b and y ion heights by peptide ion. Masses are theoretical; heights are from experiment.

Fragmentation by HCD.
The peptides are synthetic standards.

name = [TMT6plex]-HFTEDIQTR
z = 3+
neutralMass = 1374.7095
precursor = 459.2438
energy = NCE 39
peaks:
175.12; 16.0 [y1+]
184.12; 9.0 [b1++]
257.65; 4.0 [b2++]
276.17; 10.0 [y2+]
308.18; 10.0 [b3++]
367.23; 100.0 [b1+]
372.70; 3.0 [b4++]
404.23; 24.0 [y3+]
430.21; 6.0 [b5++]
514.30; 15.0 [b2+]
517.31; 33.0 [y4+]
615.35; 5.0 [b3+]
632.34; 23.0 [y5+]
744.39; 5.0 [b4+]
761.38; 16.0 [y6+]
859.41; 7.0 [b5+]
862.43; 7.0 [y7+]

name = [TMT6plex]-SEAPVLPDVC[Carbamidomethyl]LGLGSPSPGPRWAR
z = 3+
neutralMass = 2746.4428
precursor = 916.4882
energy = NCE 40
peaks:
175.12; 39.0 [y1+]
246.16; 6.0 [y2+]
317.20; 22.0 [b1+]
420.24; 12.0 [y7++]
432.24; 9.0 [y3+]
446.24; 65.0 [b2+]
512.28; 10.0 [y9++]
517.28; 84.0 [b3+]
555.79; 4.0 [y10++]
584.30; 3.0 [y11++]
614.33; 23.0 [b4+]
669.36; 8.0 [y13++]
713.40; 96.0 [b5+]
725.90; 6.0 [y14++]
805.91; 5.0 [y15++]
826.49; 100.0 [b6+]
839.46; 9.0 [y7+]
855.45; 46.0 [y16++]
961.49; 16.0 [y18++]
1018.03; 4.0 [y19++]
1023.55; 11.0 [y9+]
1038.57; 31.0 [b8+]
1116.09; 11.0 [y21++]
1137.64; 10.0 [b9+]
1151.61; 20.0 [y22++]
1167.60; 9.0 [y11+]
1280.69; 4.0 [y12+]
1287.17; 3.0 [b23++]
1297.67; 8.0 [b10+]
1337.71; 6.0 [y13+]

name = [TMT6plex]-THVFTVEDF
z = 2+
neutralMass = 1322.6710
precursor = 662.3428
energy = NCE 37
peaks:
166.09; 19.6 [y1+]
281.11; 10.3 [y2+]
331.22; 9.3 [b1+]
357.71; 20.6 [b4++]
408.23; 17.5 [b5++]
410.16; 1.0 [y3+]
457.77; 1.0 [b6++]
468.28; 100.0 [b2+]
522.29; 2.1 [b7++]
567.35; 67.0 [b3+]
579.80; 2.1 [b8++]
714.41; 30.9 [b4+]
815.46; 19.6 [b5+]
914.53; 5.2 [b6+]
1043.57; 3.1 [b7+]
1158.60; 4.1 [b8+]

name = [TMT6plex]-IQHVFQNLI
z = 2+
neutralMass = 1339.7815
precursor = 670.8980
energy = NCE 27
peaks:
245.19; 2.0 [y2+]
343.25; 8.0 [b1+]
354.22; 5.0 [b4++]
359.23; 2.0 [y3+]
427.76; 6.0 [b5++]
471.31; 3.0 [b2+]
487.29; 3.0 [y4+]
491.79; 24.0 [b6++]
548.81; 100.0 [b7++]
605.35; 92.0 [b8++]
608.37; 9.0 [b3+]
634.36; 3.0 [y5+]
707.44; 17.0 [b4+]
854.51; 10.0 [b5+]
982.57; 5.0 [b6+]
1096.61; 1.0 [b7+]

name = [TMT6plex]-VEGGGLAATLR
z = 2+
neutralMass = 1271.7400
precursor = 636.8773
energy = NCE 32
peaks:
175.12; 100.0 [y1+]
288.20; 12.0 [y2+]
329.24; 77.0 [b1+]
389.25; 7.0 [y3+]
458.28; 59.0 [b2+]
460.29; 6.0 [y4+]
515.30; 10.0 [b3+]
531.32; 8.0 [y5+]
572.32; 8.0 [b4+]
629.35; 37.0 [b5+]
644.41; 3.0 [y6+]
701.43; 5.0 [y7+]
742.43; 45.0 [b6+]
758.45; 8.0 [y8+]
813.47; 46.0 [b7+]
815.47; 56.0 [y9+]
884.50; 41.0 [b8+]
944.52; 79.0 [y10+]
985.55; 36.0 [b9+]
1098.64; 19.0 [b10+]

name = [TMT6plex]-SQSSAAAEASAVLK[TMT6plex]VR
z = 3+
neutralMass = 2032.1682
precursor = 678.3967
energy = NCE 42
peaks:
175.12; 83.0 [y1+]
274.19; 17.0 [y2+]
316.23; 4.0 [y3++]
317.20; 43.0 [b1+]
372.77; 7.0 [y4++]
422.30; 8.0 [y5++]
445.26; 35.0 [b2+]
457.82; 9.0 [y6++]
501.34; 12.0 [y7++]
532.29; 30.0 [b3+]
536.86; 39.0 [y8++]
619.32; 52.0 [b4+]
631.45; 15.0 [y3+]
636.90; 6.0 [y10++]
690.36; 100.0 [b5+]
707.93; 5.0 [y12++]
744.53; 24.0 [y4+]
751.45; 5.0 [y13++]
761.40; 85.0 [b6+]
794.96; 4.0 [y14++]
832.44; 46.0 [b7+]
843.60; 19.0 [y5+]
858.99; 3.0 [y15++]
880.50; 4.0 [b14++]
914.63; 21.0 [y6+]
930.04; 9.0 [b15++]
961.48; 22.0 [b8+]
1001.67; 30.0 [y7+]
1032.52; 6.0 [b9+]
1072.70; 27.0 [y8+]
1119.55; 5.0 [b10+]
1190.59; 4.0 [b11+]
1201.75; 16.0 [y9+]
1272.78; 15.0 [y10+]
1289.65; 2.0 [b12+]
1343.82; 10.0 [y11+]
1414.86; 5.0 [y12+]
1501.89; 3.0 [y13+]
1588.92; 3.0 [y14+]

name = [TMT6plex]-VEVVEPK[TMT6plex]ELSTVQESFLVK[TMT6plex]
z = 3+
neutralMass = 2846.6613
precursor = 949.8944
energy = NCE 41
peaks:
329.24; 46.0 [b1+]
376.28; 98.0 [y1+]
458.28; 100.0 [b2+]
475.34; 47.0 [y2+]
557.35; 68.0 [b3+]
588.43; 27.0 [y3+]
620.39; 18.0 [b7++]
656.42; 45.0 [b4+]
684.91; 35.0 [b8++]
735.50; 16.0 [y4+]
741.45; 18.0 [b9++]
784.97; 20.0 [b10++]
785.46; 72.0 [b5+]
822.53; 25.0 [y5+]
835.49; 18.0 [b11++]
885.03; 10.0 [b12++]
949.06; 10.0 [b13++]
951.57; 10.0 [y6+]
1013.58; 9.0 [b14++]
1032.11; 9.0 [y14++]
1057.09; 6.0 [b15++]
1079.63; 11.0 [y7+]
1096.63; 3.0 [y15++]
1178.70; 5.0 [y8+]
1366.78; 4.0 [y10+]

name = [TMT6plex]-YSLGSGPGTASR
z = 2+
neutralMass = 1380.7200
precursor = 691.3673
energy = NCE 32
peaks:
175.12; 65.0 [y1+]
262.15; 8.0 [y2+]
333.19; 10.0 [y3+]
393.23; 88.0 [b1+]
434.24; 4.0 [y4+]
480.27; 75.0 [b2+]
491.26; 4.0 [y5+]
588.31; 23.0 [y6+]
593.35; 50.0 [b3+]
645.33; 29.0 [y7+]
650.37; 44.0 [b4+]
732.36; 19.0 [y8+]
737.40; 46.0 [b5+]
789.38; 77.0 [y9+]
794.42; 72.0 [b6+]
891.48; 1.0 [b7+]
902.47; 35.0 [y10+]
948.50; 18.0 [b8+]
989.50; 100.0 [y11+]
1049.55; 21.0 [b9+]
1120.58; 15.0 [b10+]
1207.62; 29.0 [b11+]

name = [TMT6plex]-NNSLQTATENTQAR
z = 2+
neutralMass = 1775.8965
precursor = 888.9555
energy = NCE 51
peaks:
175.12; 89.0 [y1+]
246.16; 16.0 [y2+]
344.21; 79.0 [b1+]
374.21; 10.0 [y3+]
458.26; 77.0 [b2+]
475.26; 9.0 [y4+]
545.29; 100.0 [b3+]
589.31; 14.0 [y5+]
658.37; 52.0 [b4+]
718.35; 4.0 [y6+]
786.43; 33.0 [b5+]
819.40; 4.0 [y7+]
887.48; 9.0 [b6+]
890.43; 4.0 [y8+]
958.52; 3.0 [b7+]
991.48; 1.0 [y9+]